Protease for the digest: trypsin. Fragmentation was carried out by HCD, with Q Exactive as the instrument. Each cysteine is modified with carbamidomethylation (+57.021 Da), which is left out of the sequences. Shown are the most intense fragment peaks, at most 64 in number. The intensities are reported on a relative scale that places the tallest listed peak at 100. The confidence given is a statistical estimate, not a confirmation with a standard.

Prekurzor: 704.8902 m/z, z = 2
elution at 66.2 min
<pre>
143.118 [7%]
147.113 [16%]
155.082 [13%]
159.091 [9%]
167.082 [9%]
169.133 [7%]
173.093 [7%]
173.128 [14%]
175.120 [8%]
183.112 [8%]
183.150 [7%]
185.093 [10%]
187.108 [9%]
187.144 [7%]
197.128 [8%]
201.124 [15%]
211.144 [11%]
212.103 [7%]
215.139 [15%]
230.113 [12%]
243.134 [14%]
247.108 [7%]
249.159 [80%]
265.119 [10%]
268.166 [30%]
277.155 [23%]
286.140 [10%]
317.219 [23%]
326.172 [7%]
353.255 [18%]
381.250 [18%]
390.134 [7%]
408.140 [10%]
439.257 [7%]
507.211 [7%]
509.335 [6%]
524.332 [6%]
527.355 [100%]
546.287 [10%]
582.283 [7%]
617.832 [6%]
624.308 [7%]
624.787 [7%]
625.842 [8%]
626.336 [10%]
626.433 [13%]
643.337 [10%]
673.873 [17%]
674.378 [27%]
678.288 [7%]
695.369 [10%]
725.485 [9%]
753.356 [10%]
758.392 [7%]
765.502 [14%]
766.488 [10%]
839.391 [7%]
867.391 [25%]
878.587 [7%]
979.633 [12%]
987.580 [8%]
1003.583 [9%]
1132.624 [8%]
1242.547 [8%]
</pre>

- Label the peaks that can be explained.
  m/z 147.113: y1
m/z 249.159: a2
m/z 268.166: int. PLG
m/z 277.155: b2
m/z 317.219: y3
m/z 381.250: int. PLGI
m/z 408.140: int. EYD
m/z 507.211: int. EYDV
m/z 527.355: y5
m/z 725.485: y7
m/z 1003.583: y9
m/z 1132.624: y10

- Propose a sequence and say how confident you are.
  1) YLEYDVVPLGIK [high, 99%]

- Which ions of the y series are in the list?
  y1, y3, y5, y7, y9 and y10.

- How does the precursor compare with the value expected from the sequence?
  The calculated m/z equals 704.8898; accordingly, the error equals +0.6 ppm.

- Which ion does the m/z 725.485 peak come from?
  That peak, m/z 725.485, is y7: the last 7 residues (VVPLGIK), charge 1+.